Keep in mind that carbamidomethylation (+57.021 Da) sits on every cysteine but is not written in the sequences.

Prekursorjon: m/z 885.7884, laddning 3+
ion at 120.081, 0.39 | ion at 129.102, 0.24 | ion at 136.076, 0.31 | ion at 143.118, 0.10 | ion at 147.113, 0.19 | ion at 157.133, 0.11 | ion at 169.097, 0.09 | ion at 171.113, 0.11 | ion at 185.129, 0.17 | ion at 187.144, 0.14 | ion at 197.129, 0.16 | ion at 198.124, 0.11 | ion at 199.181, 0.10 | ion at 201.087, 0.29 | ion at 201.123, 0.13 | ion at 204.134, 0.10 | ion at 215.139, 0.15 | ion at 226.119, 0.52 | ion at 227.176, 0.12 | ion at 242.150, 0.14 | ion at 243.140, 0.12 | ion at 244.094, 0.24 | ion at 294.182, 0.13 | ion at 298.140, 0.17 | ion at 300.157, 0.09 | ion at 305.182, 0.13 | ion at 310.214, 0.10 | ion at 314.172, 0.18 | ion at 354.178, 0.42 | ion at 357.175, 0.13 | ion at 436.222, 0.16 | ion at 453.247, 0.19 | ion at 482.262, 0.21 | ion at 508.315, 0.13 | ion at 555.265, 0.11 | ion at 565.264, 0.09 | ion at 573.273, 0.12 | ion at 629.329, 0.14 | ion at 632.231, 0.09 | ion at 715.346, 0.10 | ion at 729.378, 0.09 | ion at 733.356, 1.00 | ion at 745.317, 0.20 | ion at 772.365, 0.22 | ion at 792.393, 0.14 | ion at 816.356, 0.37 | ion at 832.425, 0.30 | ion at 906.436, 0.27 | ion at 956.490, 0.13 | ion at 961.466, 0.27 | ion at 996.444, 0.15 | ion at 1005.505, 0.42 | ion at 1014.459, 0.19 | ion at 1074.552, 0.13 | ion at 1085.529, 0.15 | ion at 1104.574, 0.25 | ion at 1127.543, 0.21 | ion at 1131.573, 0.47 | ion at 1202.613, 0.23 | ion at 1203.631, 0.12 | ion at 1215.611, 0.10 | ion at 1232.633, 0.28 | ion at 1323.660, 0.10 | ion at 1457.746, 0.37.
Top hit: EALAQCVLAEIPQQVVNYFSTFK
Confidence: 0.98
Mods: only the fixed ones; Formula: C121H187N29O36S; Theoretical neutral mass: 2654.3414 Da; Mass error: +0.7 ppm; Species: Gallus gallus; Neutral mass: 2654.343 Da; Stretches of unproven order: E1-A2, A4-V7, L8-A9, P12-Q13, S20-T21
Fragment matches: {"120.08": "immonium F", "129.10": "y1-H2O", "136.08": "immonium Y", "147.11": "y1", "201.09": "b2", "294.18": "y2", "314.17": "b3", "354.18": "int. PQQ", "453.25": "int. PQQV", "482.26": "y4", "629.33": "y5", "729.38": "y12²⁺", "772.37": "b7", "792.39": "y6", "906.44": "y7", "956.49": "b9", "1005.51": "y8", "1085.53": "b10", "1104.57": "y9", "1215.61": "y10-NH3", "1232.63": "y10", "1457.75": "y12"}

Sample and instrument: The sample is from Gallus gallus. Experimental condition: material: enrichment culture cell pellet from caecal digesta; treatment: 13C-labelled myo-inositol, 1 mM; dose: 1 mM; time: 8 hour incubation; medium: anaerobic minimal medium, 39 °C. Digestion enzyme: trypsin. Run on Q Exactive HF, fragmented with HCD.